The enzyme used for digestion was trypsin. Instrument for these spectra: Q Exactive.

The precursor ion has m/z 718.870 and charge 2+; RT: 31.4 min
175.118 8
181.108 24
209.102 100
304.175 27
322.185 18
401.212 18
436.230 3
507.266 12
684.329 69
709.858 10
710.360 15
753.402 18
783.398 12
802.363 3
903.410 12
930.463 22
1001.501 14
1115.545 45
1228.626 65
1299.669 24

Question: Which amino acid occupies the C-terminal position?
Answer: R, arginine.

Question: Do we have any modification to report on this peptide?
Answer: No, none.

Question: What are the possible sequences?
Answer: HAINAFVPGEPER
Posterior probability: 99%

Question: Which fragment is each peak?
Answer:
* 175.118 = y1
* 181.108 = a2
* 209.102 = b2
* 304.175 = b3-H2O
* 322.185 = b3
* 401.212 = y3
* 436.230 = b4
* 507.266 = b5
* 684.329 = y6
* 709.858 = p-H2O 2+
* 710.360 = p-H2O 2+ 13C
* 753.402 = b7
* 783.398 = y7
* 930.463 = y8
* 1001.501 = y9
* 1115.545 = y10
* 1228.626 = y11
* 1299.669 = y12

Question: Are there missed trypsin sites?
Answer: None present.

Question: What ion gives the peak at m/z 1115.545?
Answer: m/z 1115.545 is identified as y10, representing the last 10 residues (NAFVPGEPER), charge 1+.

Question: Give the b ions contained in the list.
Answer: b2, b3, b4, b5 and b7.

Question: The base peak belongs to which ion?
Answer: m/z 209.102, ion b2, the first 2 residues (HA), charge 1+.